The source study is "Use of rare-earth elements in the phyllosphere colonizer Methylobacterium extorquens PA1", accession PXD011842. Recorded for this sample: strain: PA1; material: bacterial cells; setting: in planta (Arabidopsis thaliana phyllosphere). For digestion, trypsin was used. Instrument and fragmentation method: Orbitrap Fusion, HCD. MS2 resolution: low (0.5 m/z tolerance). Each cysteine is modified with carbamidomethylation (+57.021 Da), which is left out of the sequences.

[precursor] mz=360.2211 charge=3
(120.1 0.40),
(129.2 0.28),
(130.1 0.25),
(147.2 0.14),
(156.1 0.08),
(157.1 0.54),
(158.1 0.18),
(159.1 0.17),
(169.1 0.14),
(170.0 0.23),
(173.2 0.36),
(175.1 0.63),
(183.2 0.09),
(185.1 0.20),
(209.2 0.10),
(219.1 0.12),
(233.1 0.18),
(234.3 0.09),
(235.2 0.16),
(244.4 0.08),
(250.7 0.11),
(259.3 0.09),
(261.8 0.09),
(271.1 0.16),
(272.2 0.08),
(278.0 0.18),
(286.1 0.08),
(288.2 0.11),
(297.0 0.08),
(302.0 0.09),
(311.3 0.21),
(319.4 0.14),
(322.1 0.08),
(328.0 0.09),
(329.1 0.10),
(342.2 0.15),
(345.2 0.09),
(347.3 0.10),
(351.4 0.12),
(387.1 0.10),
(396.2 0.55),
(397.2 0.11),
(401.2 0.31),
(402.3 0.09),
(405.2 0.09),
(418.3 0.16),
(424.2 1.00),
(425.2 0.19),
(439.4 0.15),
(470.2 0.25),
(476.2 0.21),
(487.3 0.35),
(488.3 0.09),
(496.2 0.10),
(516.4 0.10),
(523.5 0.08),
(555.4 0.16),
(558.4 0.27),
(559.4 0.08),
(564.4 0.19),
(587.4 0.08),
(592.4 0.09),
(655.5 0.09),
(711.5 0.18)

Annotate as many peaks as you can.
175.1 is y1 +R, 288.2 is y2 +L, 487.3 is y4 +QA, 244.4 is y4(2+), 558.4 is y5 +A, 655.5 is y6 +P, 311.3 is b3 +RPG, 156.1 is b3(2+), 424.2 is b4 +L, 592.4 is b6 +PA, 396.2 is b8(2+) +QA, 157.1 is y1-H2O, 342.2 is y3-NH3, 425.2 is b4+i, 488.3 is y4+i, 559.4 is y5+i

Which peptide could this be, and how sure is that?
RPGLPAQALR
P(correct): 99%

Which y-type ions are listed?
y1, y2, y4, y5 and y6.

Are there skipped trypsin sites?
No.